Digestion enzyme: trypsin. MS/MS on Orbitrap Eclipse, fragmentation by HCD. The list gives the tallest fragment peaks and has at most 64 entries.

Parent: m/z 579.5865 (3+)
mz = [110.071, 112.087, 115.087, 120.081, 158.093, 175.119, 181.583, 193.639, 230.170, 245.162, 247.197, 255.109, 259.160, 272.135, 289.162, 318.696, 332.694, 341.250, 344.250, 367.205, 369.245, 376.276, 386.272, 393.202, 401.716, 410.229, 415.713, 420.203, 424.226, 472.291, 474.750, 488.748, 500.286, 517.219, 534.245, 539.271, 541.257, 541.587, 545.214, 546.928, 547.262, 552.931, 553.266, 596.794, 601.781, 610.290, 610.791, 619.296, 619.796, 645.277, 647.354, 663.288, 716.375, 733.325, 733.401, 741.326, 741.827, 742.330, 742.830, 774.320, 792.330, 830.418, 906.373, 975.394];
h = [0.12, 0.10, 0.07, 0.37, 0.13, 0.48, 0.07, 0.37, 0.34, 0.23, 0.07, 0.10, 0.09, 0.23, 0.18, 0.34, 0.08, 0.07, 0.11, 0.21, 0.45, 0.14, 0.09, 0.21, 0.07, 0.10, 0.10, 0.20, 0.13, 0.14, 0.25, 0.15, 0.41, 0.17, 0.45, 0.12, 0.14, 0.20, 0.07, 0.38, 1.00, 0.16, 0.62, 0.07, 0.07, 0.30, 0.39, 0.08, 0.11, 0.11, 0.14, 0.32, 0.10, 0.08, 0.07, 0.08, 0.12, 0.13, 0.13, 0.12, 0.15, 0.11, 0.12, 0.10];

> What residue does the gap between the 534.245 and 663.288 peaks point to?
The residue matching the gap of 129.043 is glutamate (E), residue mass 129.043.

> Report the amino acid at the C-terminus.
Arginine, i.e. R.

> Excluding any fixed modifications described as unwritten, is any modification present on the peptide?
Yes. Mods: a TMT 6/10/11-plex tag on the N-terminus and phosphorylation on S4.

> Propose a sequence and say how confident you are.
[TMT6plex]-RMFS[Phospho]NEENMNR (very strong)

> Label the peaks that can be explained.
y1	175.119
y2	289.162
y3	420.203
y4	534.245
y5	663.288
y6	792.330
y7	906.373
b1	386.272
b1++	193.639
b2++	259.160
b3++	332.694
y1-NH3	158.093
y2-NH3	272.135
y4-NH3	517.219
y5-H2O	645.277
y6-H2O	774.320
y8-H3PO4	975.394
b2-NH3	500.286
b3-NH3	647.354
b4-H3PO4	733.401
b4-H3PO4++	367.205
b5-H3PO4++	424.226
b6-H3PO4++	488.748
b7-H3PO4++	553.266
b8-H3PO4++	610.290
precursor-H3PO4+++	546.928
Imm-R-NH3	112.087
Imm-F	120.081
tag ion	230.170
b8-H3PO4++ isotope	610.791

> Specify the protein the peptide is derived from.
WD repeat-containing protein, putative (PF3D7_1228800, Q8I5D0), residues 1774 to 1784.